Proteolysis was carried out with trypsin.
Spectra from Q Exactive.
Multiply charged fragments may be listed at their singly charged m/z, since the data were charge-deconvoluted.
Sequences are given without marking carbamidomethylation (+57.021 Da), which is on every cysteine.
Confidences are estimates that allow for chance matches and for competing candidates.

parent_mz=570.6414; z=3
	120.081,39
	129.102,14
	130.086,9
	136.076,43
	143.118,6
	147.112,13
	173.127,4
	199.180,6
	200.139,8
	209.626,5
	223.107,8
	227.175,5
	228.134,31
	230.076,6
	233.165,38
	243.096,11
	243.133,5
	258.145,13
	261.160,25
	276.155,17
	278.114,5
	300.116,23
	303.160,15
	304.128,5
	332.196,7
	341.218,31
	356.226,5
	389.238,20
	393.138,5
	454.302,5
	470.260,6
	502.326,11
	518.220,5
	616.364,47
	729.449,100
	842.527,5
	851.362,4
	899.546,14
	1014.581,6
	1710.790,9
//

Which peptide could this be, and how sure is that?
LFASYNDGIINLLEK (prob. 99%)

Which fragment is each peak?
y6+ 729.449, y5+ 616.364, immonium Y 136.076, immonium F 120.081, a2+ 233.165, int(IIN) 341.218, int(IN) 228.134, b2+ 261.160, y3+ 389.238, y2+ 276.155, y8+ 899.546, y1-H2O+ 129.102, y2-H2O+ 258.145, y1+ 147.112, y4+ 502.326, y1-NH3+ 130.086, int(IN-CO) 200.139, b3+ 332.196, int(ND) 230.076, y9+ 1014.581, int(NLLE) 470.260, int(II-CO) 199.180, int(LE) 243.133, y7+ 842.527, int(YND) 393.138, int(IINL) 454.302, y6-H2O++ 356.226, int(II) 227.175, int(YN) 278.114, b8-NH3+ 851.362

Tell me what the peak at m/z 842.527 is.
m/z: 842.527 | Ion: y7+ | Description: the last 7 residues (IINLLEK), charge 1+

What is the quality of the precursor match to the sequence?
The calculated m/z equals 570.6418; accordingly, the error equals -0.7 ppm.